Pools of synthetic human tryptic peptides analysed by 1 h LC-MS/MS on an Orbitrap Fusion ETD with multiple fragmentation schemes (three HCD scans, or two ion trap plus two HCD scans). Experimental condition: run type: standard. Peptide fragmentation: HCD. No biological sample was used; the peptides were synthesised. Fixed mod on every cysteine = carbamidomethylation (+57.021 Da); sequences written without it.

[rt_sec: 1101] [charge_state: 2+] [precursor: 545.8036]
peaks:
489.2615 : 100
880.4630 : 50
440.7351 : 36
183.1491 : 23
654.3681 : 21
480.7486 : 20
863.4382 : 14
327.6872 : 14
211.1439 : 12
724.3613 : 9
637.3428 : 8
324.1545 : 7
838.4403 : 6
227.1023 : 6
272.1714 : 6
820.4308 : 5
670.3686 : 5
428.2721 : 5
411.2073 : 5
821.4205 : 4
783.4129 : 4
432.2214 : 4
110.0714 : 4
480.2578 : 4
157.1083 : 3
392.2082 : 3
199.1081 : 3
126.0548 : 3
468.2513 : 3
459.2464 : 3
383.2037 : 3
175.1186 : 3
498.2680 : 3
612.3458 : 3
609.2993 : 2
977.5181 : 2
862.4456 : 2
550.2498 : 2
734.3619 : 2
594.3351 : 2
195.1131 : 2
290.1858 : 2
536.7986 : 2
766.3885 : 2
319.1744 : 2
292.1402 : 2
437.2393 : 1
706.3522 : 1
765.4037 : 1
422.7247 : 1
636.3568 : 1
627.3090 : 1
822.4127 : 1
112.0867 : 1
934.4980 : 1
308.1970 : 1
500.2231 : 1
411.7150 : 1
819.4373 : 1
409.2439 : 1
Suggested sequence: LPPEPERPR, 0.99
Mods: none
Molecular formula: C48H79N15O14
Error: -0.4 ppm
Matched intensity: 85%
Assignments: {"y8^2": 489.2615, "y7": 880.4630, "y7^2": 440.7351, "a2": 183.1491, "y5": 654.3681, "y8-NH3^2": 480.7486, "y7-NH3": 863.4382, "y5^2": 327.6872, "b2": 211.1439, "y5-NH3": 637.3428, "int. PPE": 324.1545, "int. PE": 227.1023, "y2": 272.1714, "y3": 428.2721, "y6": 783.4129, "y7-NH3^2": 432.2214, "y8-H2O^2": 480.2578, "y1-H2O": 157.1083, "y6^2": 392.2082, "int. PE-CO": 199.1081, "y6-H2O^2": 383.2037, "y1": 175.1186, "int. PEPER": 609.2993, "y8": 977.5181, "y7-H2O": 862.4456, "int. PPEPE": 550.2498, "int. PP": 195.1131, "b3-H2O": 290.1858, "p-H2O^2": 536.7986, "y6-NH3": 766.3885, "y5-NH3^2": 319.1744, "b4": 437.2393, "int. PPEPER": 706.3522, "y6-H2O": 765.4037, "y5-H2O": 636.3568, "immonium R-NH3": 112.0867, "b3": 308.1970, "b7": 819.4373, "a4": 409.2439}